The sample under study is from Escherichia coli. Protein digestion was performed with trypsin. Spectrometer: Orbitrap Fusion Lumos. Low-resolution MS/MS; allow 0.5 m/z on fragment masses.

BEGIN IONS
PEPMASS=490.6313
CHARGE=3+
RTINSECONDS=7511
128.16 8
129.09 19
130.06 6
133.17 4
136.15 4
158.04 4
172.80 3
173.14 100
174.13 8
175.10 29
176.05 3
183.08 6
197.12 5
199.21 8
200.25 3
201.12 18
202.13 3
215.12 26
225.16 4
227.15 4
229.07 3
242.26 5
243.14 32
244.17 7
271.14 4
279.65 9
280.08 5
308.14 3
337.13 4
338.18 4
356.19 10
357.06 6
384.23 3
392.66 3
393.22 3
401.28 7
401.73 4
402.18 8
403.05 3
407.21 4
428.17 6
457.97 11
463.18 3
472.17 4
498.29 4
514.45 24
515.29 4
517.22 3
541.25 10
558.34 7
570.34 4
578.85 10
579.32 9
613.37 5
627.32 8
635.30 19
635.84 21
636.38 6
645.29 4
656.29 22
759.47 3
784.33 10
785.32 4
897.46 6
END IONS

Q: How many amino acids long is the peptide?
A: 12 residues.

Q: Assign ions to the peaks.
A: 175.10 y1, 558.34 y4, 279.65 y4++, 401.28 y6++, 457.97 y7++, 514.45 y8++, 578.85 y9++, 635.84 y10++, 201.12 b2, 541.25 y4-NH3, 656.29 y5-NH3, 183.08 b2-H2O, 173.14 a2

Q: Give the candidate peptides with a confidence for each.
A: SILELLKDINRR [almost certain]

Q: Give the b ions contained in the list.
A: b2.

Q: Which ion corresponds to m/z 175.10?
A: The ion y1 accounts for m/z 175.10: the last residue (R), charge 1+.

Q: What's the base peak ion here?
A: The peak at m/z 173.14 is assigned to a2, which represents the first 2 residues (SI), charge 1+, minus CO.